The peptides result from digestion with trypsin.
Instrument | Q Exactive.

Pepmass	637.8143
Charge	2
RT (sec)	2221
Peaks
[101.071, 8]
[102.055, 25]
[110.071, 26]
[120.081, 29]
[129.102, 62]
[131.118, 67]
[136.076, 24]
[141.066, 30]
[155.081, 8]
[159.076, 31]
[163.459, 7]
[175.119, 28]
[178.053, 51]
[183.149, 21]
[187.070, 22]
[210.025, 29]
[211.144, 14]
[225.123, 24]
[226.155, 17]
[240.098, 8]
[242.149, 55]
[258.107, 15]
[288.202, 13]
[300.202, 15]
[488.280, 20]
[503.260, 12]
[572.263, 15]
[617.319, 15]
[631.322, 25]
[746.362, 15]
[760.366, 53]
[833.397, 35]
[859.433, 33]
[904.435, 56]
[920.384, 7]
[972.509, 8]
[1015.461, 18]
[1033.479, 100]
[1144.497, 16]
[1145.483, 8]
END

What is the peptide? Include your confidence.
- LQEASEEAERL	almost certain, 99%

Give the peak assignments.
288.20 y_2 | 488.28 y_4 | 617.32 y_5 | 746.36 y_6 | 833.40 y_7 | 904.44 y_8 | 1033.48 y_9 | 242.15 b_2 | 572.26 b_10^2 | 1015.46 y_9-H2O | 1144.50 y_10-NH3 | 225.12 b_2-NH3 | 101.07 Q immonium | 102.06 E immonium

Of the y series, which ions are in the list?
y2, y4, y5, y6, y7, y8 and y9.

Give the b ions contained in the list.
b2 and b10.

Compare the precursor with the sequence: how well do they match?
By calculation the m/z is 637.8148, which means an error of -0.8 ppm.